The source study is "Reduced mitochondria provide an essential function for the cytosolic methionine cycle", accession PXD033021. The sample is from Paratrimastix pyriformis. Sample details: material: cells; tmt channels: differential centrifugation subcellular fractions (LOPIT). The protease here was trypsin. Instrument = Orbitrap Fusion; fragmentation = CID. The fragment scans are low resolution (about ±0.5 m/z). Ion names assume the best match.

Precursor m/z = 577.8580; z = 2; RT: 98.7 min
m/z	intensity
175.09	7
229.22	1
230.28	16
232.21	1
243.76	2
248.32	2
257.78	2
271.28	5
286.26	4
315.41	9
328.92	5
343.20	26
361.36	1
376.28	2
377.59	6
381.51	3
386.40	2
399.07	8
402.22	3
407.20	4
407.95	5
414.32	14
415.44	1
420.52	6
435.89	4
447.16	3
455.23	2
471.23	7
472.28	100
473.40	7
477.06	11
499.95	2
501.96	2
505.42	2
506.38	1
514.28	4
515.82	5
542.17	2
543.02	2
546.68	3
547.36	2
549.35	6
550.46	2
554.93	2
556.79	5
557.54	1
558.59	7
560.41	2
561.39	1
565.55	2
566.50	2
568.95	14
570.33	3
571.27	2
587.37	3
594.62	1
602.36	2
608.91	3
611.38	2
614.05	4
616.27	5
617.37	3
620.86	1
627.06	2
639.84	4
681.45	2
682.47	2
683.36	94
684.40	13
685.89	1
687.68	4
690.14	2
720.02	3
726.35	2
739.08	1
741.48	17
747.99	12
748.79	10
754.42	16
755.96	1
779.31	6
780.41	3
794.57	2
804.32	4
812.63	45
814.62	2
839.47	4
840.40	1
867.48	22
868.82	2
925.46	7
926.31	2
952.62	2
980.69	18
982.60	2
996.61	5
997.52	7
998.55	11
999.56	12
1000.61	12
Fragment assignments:
y4: 472.28
b5: 683.36
y8: 812.63
b1: 343.20
b7: 867.48
b8: 980.69
y7: 741.48
b6: 754.42
b2: 414.32
precursor-H2O^2: 568.95
y6: 684.40
y4 isotope: 473.40
b3: 471.23
y1: 175.09
a7: 839.47
y5-NH3: 570.33
y5: 587.37
a8: 952.62
b2 isotope: 415.44
Leading candidate: (+229.16)-LAGPDALLR
How sure: 99%
PTMs: a TMT 6/10/11-plex tag on the N-terminus
Elemental formula: C49[13C]4H92N13[15N]O14
Calculated mass: 1153.7022 Da
Intensity explained: 57%
From protein: Methionine aminopeptidase 2 (PAPYR_4890, A0ABQ8UIP8)
Stretches of unproven order: none